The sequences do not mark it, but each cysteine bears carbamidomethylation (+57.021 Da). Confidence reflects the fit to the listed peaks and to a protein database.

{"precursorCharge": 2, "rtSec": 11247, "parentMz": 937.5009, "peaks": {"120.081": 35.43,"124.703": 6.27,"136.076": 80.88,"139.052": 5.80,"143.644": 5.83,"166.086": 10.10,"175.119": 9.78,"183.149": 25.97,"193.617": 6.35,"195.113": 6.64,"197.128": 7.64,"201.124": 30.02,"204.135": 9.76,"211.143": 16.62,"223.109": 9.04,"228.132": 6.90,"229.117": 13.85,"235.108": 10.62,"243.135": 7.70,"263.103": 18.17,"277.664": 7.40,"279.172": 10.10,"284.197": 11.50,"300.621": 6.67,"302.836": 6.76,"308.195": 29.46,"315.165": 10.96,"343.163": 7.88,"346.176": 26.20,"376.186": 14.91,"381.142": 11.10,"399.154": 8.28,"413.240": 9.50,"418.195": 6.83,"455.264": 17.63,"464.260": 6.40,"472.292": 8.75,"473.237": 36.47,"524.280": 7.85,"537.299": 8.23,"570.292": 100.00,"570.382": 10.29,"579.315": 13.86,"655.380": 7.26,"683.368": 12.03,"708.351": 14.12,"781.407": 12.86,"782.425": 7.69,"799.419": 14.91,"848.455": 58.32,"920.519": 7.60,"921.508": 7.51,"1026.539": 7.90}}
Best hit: LGIEEGTVLNPPIFDLF
Assignment confidence: 90%
Chemical formula: C89H136N18O26
Mass error: -0.0 ppm
Source protein: Phosphoribosylaminoimidazole-succinocarboxamide synthase (purC, B4EY76)
Protein positions: 105-121
Precursor neutral mass: 1872.987 Da
Cleavage: one end was not made by the enzyme
Order not shown by the fragments: L1-I3, E5-V8, L9-N10, P11-D15
Explained peaks: 120.081 = Imm-F; 166.086 = y1; 279.172 = y2; 284.197 = b3; 308.195 = int(PPI); 376.186 = y3-18; 413.240 = b4; 455.264 = int(PPIF); 473.237 = int(PIFD); 570.292 = int(PPIFD); 781.407 = b8-18; 799.419 = b8; 848.455 = y7; 1026.539 = b10

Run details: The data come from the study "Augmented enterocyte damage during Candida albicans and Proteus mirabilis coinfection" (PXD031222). Species listed for the study: Candida albicans and Proteus mirabilis HI4320. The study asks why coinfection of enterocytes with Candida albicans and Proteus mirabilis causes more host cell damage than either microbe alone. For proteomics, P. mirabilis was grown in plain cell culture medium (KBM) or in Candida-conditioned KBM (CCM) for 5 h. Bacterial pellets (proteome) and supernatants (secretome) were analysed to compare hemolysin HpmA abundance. Experimental condition: strain: HI4320; medium: KBM cell culture medium; treatment: none (unconditioned medium); time: 5 h. Proteins were digested with trypsin. Instrument: Q Exactive HF.